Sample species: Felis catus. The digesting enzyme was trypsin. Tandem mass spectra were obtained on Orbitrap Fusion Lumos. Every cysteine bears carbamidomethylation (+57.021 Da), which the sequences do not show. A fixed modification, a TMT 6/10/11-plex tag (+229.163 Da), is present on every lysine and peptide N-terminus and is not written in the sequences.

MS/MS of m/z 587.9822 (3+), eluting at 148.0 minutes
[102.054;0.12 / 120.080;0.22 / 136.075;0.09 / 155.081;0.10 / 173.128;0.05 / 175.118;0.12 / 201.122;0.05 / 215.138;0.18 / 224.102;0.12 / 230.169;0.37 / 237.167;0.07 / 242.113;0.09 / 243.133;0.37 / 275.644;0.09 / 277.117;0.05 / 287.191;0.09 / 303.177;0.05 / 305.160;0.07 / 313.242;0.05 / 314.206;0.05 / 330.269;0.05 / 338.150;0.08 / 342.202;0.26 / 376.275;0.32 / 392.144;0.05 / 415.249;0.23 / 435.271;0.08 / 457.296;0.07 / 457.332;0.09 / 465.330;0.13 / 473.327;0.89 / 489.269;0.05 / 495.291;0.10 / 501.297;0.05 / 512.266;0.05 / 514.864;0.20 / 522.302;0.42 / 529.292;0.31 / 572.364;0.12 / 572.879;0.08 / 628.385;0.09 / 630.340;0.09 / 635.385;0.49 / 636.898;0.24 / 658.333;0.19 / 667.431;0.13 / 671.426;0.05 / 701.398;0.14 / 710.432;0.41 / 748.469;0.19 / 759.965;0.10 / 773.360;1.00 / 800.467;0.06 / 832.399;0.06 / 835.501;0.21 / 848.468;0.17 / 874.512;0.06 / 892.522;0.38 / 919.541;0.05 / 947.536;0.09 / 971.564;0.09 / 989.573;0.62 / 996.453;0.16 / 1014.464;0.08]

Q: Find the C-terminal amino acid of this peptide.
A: Arginine [R].

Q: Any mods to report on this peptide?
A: The answer is no.

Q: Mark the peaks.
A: immonium E 102.054; immonium F 120.080; PG internal 155.081; SL-CO internal 173.128; y1 175.118; SL internal 201.122; PGS-H2O internal 224.102; whole tag 230.169; PGS internal 242.113; b1 287.191; y2-NH3 305.160; SLL internal 314.206; b2 415.249; y3 435.271; y9++ 495.291; a3 501.297; b3-NH3 512.266; y4 522.302; b3 529.292; a4 630.340; y5 635.385; b4 658.333; y6 748.469; b5 773.360; y7 835.501; y8-H2O 874.512; y8 892.522; y9-H2O 971.564; y9 989.573; b8-H2O 996.453; b8 1014.464

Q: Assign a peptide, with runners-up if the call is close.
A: GQNEDPGSLLSLFR
Posterior probability: 99%